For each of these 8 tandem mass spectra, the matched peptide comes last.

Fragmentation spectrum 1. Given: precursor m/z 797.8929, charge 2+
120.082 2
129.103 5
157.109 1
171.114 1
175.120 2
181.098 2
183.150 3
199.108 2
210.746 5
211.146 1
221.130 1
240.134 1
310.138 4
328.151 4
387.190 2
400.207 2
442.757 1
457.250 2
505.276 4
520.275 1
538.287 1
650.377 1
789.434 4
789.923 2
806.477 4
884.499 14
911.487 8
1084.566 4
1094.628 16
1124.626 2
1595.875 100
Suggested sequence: FTFDYDRPHAIGR
How sure: probable, 90%
Alternative assignments: none
Peak annotations:
- y1, 175.120
- y6, 650.377
- y7, 806.477
- y9, 1084.566
- y1-H2O, 157.109
- y7-NH3, 789.434
- a2, 221.130
- imm F, 120.082

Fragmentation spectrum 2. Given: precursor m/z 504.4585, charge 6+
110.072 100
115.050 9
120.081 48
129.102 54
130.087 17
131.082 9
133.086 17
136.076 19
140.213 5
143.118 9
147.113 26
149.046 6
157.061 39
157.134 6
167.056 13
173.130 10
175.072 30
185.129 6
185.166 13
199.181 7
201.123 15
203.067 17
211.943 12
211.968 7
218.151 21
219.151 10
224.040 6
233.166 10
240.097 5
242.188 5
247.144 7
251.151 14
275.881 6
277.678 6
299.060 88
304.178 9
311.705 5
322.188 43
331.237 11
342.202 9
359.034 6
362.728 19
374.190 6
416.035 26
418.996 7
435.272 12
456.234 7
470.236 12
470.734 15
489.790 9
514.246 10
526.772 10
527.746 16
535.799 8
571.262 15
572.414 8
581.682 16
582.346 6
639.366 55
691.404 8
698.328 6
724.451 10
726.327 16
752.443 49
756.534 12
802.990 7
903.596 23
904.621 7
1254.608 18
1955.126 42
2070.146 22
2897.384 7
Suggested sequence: ALHLFGLLSDGGVHSHINHLFALLKLAK
How sure: secure, 99%
Alternative assignments: none
Peak annotations:
- y1, 147.113
- y2, 218.151
- y3, 331.237
- y5, 572.414
- y7, 756.534
- y8, 903.596
- y14++, 802.990
- y18, 1955.126
- y19, 2070.146
- b2, 185.129
- b3, 322.188
- b4, 435.272
- b5, 582.346
- b6, 639.366
- b7, 752.443
- y1-H2O, 129.102
- y1-NH3, 130.087
- y2-NH3, 201.123
- b3-H2O, 304.178
- a2, 157.134
- a7, 724.451
- internal GG, 115.050
- internal SD-CO, 175.072
- internal SD, 203.067
- internal LK, 242.188
- internal LH, 251.151
- imm H, 110.072
- imm F, 120.081

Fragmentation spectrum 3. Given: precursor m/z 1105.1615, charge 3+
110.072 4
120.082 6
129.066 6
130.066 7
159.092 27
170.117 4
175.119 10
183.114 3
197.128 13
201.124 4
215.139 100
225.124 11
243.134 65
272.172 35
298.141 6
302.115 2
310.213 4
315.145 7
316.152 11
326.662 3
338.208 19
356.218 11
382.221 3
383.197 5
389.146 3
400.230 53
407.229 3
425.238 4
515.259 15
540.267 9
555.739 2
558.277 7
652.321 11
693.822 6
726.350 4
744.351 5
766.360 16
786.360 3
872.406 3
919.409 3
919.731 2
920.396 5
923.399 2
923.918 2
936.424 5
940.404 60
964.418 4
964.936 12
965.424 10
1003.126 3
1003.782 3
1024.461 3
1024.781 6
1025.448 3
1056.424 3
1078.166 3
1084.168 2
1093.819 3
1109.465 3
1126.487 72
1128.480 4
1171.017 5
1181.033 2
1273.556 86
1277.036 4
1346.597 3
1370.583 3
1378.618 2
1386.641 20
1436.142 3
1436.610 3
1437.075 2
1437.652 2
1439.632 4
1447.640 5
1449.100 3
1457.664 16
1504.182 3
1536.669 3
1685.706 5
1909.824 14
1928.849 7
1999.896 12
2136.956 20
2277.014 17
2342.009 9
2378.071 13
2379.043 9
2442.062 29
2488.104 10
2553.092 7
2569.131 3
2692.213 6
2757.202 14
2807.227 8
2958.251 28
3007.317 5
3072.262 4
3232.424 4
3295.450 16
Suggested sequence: EILSDWQTGM[+15.9949]HAGGGWNALFWC[+71.0371]NHDQPR
How sure: probable, 90%
Alternative assignments: none
Peak annotations:
- y1, 175.119
- y2, 272.172
- y3, 400.230
- y4, 515.259
- y5, 652.321
- y5++, 326.662
- y6, 766.360
- y7, 940.404
- y8, 1126.487
- y9, 1273.556
- y10, 1386.641
- y10++, 693.822
- y11, 1457.664
- y12++, 786.360
- y15++, 936.424
- y16, 1928.849
- y16++, 964.936
- y17, 1999.896
- y18, 2136.956
- y20++, 1171.017
- y21, 2442.062
- y23++, 1378.618
- y25, 2958.251
- b2, 243.134
- b3, 356.218
- b5, 558.277
- b6, 744.351
- b7, 872.406
- b18++, 964.418
- y3-H2O, 382.221
- y8-NH3, 1109.465
- y20-CH4SO, 2277.014
- y21-CH4SO, 2378.071
- y22-NH3, 2553.092
- y23-CH4SO, 2692.213
- y23-CH4SO++, 1346.597
- y24-CH4SO, 2807.227
- b2-H2O, 225.124
- b3-H2O, 338.208
- b4-H2O, 425.238
- b5-H2O, 540.267
- b6-H2O, 726.350
- b17-NH3++, 920.396
- b18-H2O, 1909.824
- a2, 215.139
- internal AG, 129.066
- internal LS-H2O, 183.114
- internal LS, 201.124
- internal LSD-H2O, 298.141
- internal DW, 302.115
- internal WQ, 315.145
- internal LSD, 316.152
- internal SDW, 389.146
- imm H, 110.072
- imm F, 120.082
- imm W, 159.092

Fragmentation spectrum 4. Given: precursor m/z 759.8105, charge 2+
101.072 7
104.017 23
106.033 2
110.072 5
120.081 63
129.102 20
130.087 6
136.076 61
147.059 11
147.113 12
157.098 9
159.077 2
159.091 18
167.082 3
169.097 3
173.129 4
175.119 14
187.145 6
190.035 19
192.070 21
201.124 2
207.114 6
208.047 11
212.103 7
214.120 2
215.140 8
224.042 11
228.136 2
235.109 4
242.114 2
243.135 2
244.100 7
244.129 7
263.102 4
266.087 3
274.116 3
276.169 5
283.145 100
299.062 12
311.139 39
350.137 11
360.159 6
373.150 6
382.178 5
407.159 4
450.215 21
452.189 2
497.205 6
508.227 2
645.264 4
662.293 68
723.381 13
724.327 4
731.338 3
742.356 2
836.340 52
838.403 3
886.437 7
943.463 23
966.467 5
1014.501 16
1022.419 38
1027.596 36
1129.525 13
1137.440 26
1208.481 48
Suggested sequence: FYADWC[+71.0371]PDC[+71.0371]TR
How sure: probable, 90%
Alternative assignments: none
Peak annotations:
- y1, 175.119
- y2, 276.169
- y3, 450.215
- y5, 662.293
- y6, 836.340
- y7, 1022.419
- y8, 1137.440
- y9, 1208.481
- b2, 311.139
- b3, 382.178
- b4, 497.205
- y5-NH3, 645.264
- a2, 283.145
- internal YA-CO, 207.114
- internal YA, 235.109
- internal YAD, 350.137
- internal ADW, 373.150
- imm F, 120.081
- imm Y, 136.076
- imm W, 159.091

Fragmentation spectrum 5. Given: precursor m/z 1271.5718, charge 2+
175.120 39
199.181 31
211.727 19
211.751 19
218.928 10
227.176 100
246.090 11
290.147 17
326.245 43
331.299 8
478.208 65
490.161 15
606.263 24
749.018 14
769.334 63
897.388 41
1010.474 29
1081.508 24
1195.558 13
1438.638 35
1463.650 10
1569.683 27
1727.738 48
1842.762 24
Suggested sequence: ILVMNEDGTMNENALQYQGMDR
How sure: secure, 99%
Alternative assignments: none
Peak annotations:
- y1, 175.120
- y2, 290.147
- y4, 478.208
- y5, 606.263
- y6, 769.334
- y7, 897.388
- y8, 1010.474
- y9, 1081.508
- y10, 1195.558
- y12, 1438.638
- y13, 1569.683
- y15, 1727.738
- y16, 1842.762
- b2, 227.176
- b3, 326.245
- a2, 199.181
- internal MN, 246.090
- internal MNED, 490.161

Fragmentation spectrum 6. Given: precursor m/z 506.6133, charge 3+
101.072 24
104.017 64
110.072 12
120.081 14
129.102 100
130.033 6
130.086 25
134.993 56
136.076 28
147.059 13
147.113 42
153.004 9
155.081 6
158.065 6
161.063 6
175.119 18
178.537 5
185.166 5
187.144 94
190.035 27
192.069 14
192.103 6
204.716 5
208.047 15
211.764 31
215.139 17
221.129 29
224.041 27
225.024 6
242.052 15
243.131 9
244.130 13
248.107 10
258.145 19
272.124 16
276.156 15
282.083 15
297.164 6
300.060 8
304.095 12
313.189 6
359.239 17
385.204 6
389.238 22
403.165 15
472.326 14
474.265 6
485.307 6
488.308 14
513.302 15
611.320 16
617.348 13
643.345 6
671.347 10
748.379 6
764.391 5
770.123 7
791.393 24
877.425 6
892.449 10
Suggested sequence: LKDGVLTC[+71.0371]EVLEK
How sure: probable, 90%
Alternative assignments: none
Peak annotations:
- y1, 147.113
- y2, 276.156
- y3, 389.238
- y4, 488.308
- y5, 617.348
- y6, 791.393
- y7, 892.449
- b5, 513.302
- y1-H2O, 129.102
- y1-NH3, 130.086
- y2-H2O, 258.145
- a5, 485.307

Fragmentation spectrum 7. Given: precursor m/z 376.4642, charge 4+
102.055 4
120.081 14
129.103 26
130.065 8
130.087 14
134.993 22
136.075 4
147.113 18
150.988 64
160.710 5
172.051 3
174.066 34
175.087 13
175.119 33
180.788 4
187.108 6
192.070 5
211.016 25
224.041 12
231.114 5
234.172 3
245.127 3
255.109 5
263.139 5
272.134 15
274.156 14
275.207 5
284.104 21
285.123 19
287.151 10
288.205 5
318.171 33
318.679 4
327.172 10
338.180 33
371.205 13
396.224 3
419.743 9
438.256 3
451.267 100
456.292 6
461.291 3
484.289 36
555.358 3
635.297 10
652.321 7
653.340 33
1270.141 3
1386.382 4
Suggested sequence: DRVLVEGVNM(ox)VKK
How sure: probable, 90%
Alternative assignments: none
Peak annotations:
- y1, 147.113
- y2, 275.207
- y7++, 396.224
- b2, 272.134
- b3, 371.205
- b4, 484.289
- y1-H2O, 129.103
- y1-NH3, 130.087
- b2-NH3, 255.109
- a4, 456.292
- imm E, 102.055

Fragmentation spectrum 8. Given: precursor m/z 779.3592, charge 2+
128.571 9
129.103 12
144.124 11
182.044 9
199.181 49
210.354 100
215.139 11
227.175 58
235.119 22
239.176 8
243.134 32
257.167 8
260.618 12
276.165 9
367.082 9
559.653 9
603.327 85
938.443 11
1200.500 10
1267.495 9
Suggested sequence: ILMDM(ox)GYDPMVTR
How sure: probable, 90%
Alternative assignments: none
Peak annotations:
- y2, 276.165
- y5, 603.327
- y8, 938.443
- y10, 1200.500
- b2, 227.175
- a2, 199.181

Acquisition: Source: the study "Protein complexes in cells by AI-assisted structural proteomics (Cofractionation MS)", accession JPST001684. Sampled organism(s): Bacillus subtilis subsp. subtilis str. 168. Digestion: trypsin. Run on Q Exactive.